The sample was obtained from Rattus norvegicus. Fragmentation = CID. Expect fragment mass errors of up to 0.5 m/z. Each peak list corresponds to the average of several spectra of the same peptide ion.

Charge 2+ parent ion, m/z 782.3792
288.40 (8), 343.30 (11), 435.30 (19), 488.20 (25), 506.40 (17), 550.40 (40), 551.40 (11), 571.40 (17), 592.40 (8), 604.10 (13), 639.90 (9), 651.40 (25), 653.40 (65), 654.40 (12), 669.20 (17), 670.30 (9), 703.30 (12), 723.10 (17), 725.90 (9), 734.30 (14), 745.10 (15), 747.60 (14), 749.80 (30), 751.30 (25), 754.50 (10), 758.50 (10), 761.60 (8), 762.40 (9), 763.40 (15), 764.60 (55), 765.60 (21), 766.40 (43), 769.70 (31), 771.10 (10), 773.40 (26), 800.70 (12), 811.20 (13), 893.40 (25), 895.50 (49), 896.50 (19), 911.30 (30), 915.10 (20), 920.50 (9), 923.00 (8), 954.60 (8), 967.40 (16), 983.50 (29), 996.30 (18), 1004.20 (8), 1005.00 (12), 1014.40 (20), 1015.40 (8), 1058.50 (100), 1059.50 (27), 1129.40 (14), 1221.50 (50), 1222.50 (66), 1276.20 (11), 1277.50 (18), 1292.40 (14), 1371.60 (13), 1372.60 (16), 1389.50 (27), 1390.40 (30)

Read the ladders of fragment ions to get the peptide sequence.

Precursor at m/z 782.3792 and 2+, hence neutral mass 1562.744 Da.

The y-ion series, read from the C-terminus, with a start of 19.018 (water plus a proton):
y2 288.40: +269.38 = a gap that could be L/I + R
y3 435.30: +146.90 = F
y4 550.40: +115.10 = D
y5 653.40: +103.00 = C
y6 766.40: +113.00 = L/I
y7 895.50: +129.10 = E
y8 1058.50: +163.00 = Y
y9 1221.50: +163.00 = Y
y10 1292.40: +70.90 = A
Between the last y ion and the whole peptide (MH+): 271.35 = a gap that could be D + R

The b series goes from the N-terminus, and its starting value is a proton (1.007):
b? 343.30: +342.29 = a gap that could be R + W
b? 506.40: +163.10 = Y
b? 669.20: +162.80 = Y
b? 911.30: +242.10 = a gap that could be E + L/I, or K/Q + N
b? 1014.40: +103.10 = C
b? 1129.40: +115.00 = D
b? 1389.50: +260.10 = a gap that could be E + M, or F + L/I, or L/I + M(+15.99), or P + Y
Remaining mass between the last b ion and MH+ - H2O: 156.24 = R

Between the cleavages of b 1389.50 and y 288.40, by the precursor mass: 113.14 = L/I

Putting the steps together: [271.35]AYYELCDFLR. This is not a full sequence. Each L may be isoleucine.

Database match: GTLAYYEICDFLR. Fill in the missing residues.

GTL accounts for the 271.35 gap (calc. 271.153).
Total: 1562.744 Da calculated, 1562.744 Da from the precursor.

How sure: 99%
Annotated peaks: {"288.40": "y2", "343.30": "b4", "435.30": "y3", "488.20": "b5-H2O", "506.40": "b5", "550.40": "y4", "551.40": "y4 iso1", "651.40": "b6-H2O", "653.40": "y5", "654.40": "y5 iso1", "669.20": "b6", "670.30": "b6 iso1", "703.30": "y11++", "766.40": "y6", "773.40": "p-H2O++", "893.40": "b8-H2O", "895.50": "y7", "896.50": "y7 iso1", "911.30": "b8", "1014.40": "b9", "1015.40": "b9 iso1", "1058.50": "y8", "1059.50": "y8 iso1", "1129.40": "b10", "1221.50": "y9", "1292.40": "y10", "1371.60": "b12-H2O", "1389.50": "b12"}